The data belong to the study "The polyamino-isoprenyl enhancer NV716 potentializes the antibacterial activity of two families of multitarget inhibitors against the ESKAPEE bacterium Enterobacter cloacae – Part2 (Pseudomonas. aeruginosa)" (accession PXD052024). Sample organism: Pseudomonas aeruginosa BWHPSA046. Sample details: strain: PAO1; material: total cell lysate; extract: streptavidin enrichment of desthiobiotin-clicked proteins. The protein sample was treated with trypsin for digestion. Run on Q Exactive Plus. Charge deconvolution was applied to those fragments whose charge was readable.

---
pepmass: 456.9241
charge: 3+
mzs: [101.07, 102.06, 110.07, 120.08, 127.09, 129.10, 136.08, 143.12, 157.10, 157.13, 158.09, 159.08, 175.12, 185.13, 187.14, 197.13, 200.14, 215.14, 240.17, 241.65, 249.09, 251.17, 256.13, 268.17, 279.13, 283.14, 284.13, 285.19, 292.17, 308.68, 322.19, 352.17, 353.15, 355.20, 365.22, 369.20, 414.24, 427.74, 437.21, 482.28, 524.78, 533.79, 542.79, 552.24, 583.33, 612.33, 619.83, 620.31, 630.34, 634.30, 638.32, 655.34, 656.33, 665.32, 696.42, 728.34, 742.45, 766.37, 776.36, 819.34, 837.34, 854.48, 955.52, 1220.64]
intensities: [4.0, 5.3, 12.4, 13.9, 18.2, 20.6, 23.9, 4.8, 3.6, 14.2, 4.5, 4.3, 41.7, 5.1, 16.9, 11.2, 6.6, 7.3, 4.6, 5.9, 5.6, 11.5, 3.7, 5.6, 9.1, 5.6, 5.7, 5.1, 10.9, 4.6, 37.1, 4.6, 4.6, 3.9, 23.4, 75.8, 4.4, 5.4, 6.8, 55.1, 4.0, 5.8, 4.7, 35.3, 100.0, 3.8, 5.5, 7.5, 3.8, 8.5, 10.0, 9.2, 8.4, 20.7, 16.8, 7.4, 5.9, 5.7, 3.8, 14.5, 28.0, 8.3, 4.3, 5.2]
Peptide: [+43.0058]-IKETGTITLGHR (prob. 45%); alternatively IK[+43.0058]ETGTITLGHR (prob. 40%)
Protein match: L-glutamate/L-aspartate-binding protein (PA1342, Q9I402)
Position in protein: 33-44
Organism: Pseudomonas aeruginosa
Observed mass: 1367.750 Da
Fragment assignments (first sequence):
Imm-E	102.06
Imm-H	110.07
a1	129.10
b1	157.10
y1-NH3	158.09
int(TG)	159.08
y1	175.12
int(TI-CO)	187.14
int(TI-H2O)	197.13
int(TI)	215.14
y4(2+)	241.65
b2-NH3	268.17
b2	285.19
y5(2+)	292.17
y3-NH3	352.17
y3	369.20
b3	414.24
y8(2+)	427.74
y4	482.28
y10-H2O(2+)	533.79
y10(2+)	542.79
y5	583.33
b6-H2O	655.34
b6-NH3	656.33
y6	696.42
y8	854.48
y9	955.52